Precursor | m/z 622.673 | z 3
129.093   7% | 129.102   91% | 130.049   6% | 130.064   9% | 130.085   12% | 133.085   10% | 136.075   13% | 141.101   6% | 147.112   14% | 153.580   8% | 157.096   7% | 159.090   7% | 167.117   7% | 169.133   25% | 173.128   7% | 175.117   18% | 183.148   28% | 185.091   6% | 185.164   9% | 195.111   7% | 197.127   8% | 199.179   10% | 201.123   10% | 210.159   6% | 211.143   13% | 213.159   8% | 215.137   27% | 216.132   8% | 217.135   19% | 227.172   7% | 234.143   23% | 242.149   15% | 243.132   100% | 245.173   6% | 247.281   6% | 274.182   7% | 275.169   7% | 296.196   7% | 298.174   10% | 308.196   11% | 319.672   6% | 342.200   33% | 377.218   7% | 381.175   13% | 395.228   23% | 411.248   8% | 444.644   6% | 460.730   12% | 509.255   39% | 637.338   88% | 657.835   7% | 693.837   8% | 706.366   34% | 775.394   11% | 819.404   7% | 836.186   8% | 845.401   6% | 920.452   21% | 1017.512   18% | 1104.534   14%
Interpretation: IEVLPPISPPADPEHVR
Chance of being right: 99%
Runners-up: none in contention
PTMs: none
Elemental formula: C85H136N22O25
Backbone bonds with an ion: 11 of 16
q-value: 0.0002
Measured neutral mass: 1864.997 Da
Fragment ions:
* 157.096 = int. SP-28
* 167.117 = int. PP-28
* 173.128 = int. IS-28
* 175.117 = y1
* 183.148 = int. LP-28
* 185.091 = int. SP
* 185.164 = int. VL-28
* 195.111 = int. PP
* 201.123 = int. IS
* 211.143 = int. LP
* 213.159 = int. VL
* 215.137 = a2
* 243.132 = b2
* 274.182 = y2
* 298.174 = int. PIS
* 308.196 = int. LPP
* 342.200 = b3
* 381.175 = int. PPAD
* 395.228 = int. PPIS
* 411.248 = y3
* 460.730 = y8^2
* 509.255 = y9^2
* 637.338 = y5
* 657.835 = y12^2
* 706.366 = y13^2
* 920.452 = y8
* 1017.512 = y9
* 1104.534 = y10

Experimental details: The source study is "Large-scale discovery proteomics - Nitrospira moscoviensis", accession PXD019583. Organism of origin: Nitrospira moscoviensis. The sample: run type: fraction series; strain: M-1; genome: NZ_CP011801.1; material: cells; medium: NOB mineral salts medium with nitrite; setting: membrane bioreactor, steady state; extract: soluble protein fraction, high pH reversed-phase fractionated; fraction: high pH fraction 5. The proteins had been digested by trypsin. Instrument = Q Exactive.